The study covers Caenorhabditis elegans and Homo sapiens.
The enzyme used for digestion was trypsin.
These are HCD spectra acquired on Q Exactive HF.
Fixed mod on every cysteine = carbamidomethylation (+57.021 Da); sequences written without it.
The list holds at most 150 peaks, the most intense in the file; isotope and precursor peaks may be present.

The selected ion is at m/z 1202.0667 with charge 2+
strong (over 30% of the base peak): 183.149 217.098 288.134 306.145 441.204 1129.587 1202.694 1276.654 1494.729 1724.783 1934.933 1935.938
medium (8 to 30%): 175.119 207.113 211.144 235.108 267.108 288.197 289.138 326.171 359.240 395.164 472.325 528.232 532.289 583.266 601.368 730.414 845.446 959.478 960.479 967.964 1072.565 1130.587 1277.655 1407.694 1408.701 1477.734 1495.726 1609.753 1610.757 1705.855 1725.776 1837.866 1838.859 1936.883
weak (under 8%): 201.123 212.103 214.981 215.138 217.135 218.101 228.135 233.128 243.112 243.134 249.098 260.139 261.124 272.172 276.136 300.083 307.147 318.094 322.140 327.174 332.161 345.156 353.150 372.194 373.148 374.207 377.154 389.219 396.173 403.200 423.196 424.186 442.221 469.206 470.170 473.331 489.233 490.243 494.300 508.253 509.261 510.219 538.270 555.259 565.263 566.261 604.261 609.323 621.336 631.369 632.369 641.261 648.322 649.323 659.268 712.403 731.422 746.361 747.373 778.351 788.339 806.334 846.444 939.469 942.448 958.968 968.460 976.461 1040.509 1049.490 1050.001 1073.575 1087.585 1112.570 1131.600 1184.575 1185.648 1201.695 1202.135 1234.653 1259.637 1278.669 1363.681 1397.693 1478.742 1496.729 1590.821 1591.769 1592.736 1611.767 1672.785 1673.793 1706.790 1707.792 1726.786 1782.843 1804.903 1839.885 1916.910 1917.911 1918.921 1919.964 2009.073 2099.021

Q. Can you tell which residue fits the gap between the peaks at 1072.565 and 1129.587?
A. Spacing 57.022 -> glycine (G), residue mass 57.021.

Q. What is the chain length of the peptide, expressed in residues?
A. The peptide has 21 residues.

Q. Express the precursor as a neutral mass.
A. It is 2402.119 Da, since (m/z − 1.00728) × 2 gives that value.

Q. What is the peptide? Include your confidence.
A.
* FSAYPIDDSMFGLNDEEIALR (confidence 0.99)

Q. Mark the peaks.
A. 175.119 y(1)+, 183.149 internal PI-CO, 207.113 a(2)+, 211.144 internal PI, 215.138 internal EI-CO, 217.098 b(2)-H2O+, 218.101 b(2)-H2O+ iso1, 228.135 internal LN, 233.128 internal YP-CO, 235.108 b(2)+, 243.134 internal EI, 261.124 internal YP, 288.134 b(3)-H2O+, 289.138 b(3)-H2O+ iso1, 300.083 internal DDS-H2O, 306.145 b(3)+, 307.147 b(3)+ iso1, 318.094 internal DDS, 322.140 internal SAY, 326.171 internal PID, 327.174 internal PID iso1, 332.161 internal AYP, 359.240 y(3)+, 374.207 internal YPI, 469.206 b(4)+, 472.325 y(4)+, 473.331 y(4)+ iso1, 489.233 internal YPID, 528.232 internal PIDDS, 538.270 a(5)+, 566.261 b(5)+, 601.368 y(5)+, 659.268 internal PIDDSM, 712.403 y(6)-H2O+, 730.414 y(6)+, 731.422 y(6)+ iso1, 942.448 y(8)-NH3+, 959.478 y(8)+, 960.479 y(8)+ iso1, 967.964 y(17)++, 968.460 y(17)++ iso1, 1049.490 y(18)++, 1050.001 y(18)++ iso1, 1072.565 y(9)+, 1073.575 y(9)+ iso1, 1112.570 y(10)-NH3+, 1129.587 y(10)+, 1130.587 y(10)+ iso1, 1131.600 y(10)+ iso2, 1259.637 y(11)-NH3+, 1276.654 y(11)+, 1277.655 y(11)+ iso1, 1278.669 y(11)+ iso2, 1407.694 y(12)+, 1408.701 y(12)+ iso1, 1494.729 y(13)+, 1495.726 y(13)+ iso1, 1496.729 y(13)+ iso2, 1592.736 y(14)-NH3+, 1609.753 y(14)+, 1610.757 y(14)+ iso1, 1611.767 y(14)+ iso2, 1724.783 y(15)+, 1725.776 y(15)+ iso1, 1726.786 y(15)+ iso2, 1837.866 y(16)+, 1838.859 y(16)+ iso1, 1916.910 y(17)-H2O+, 1917.911 y(17)-H2O+ iso1, 1918.921 y(17)-H2O+ iso2, 1934.933 y(17)+, 1935.938 y(17)+ iso1

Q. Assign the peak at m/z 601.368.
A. You are looking at y(5)+ at m/z 601.368, which corresponds to the last 5 residues (EIALR), charge 1+.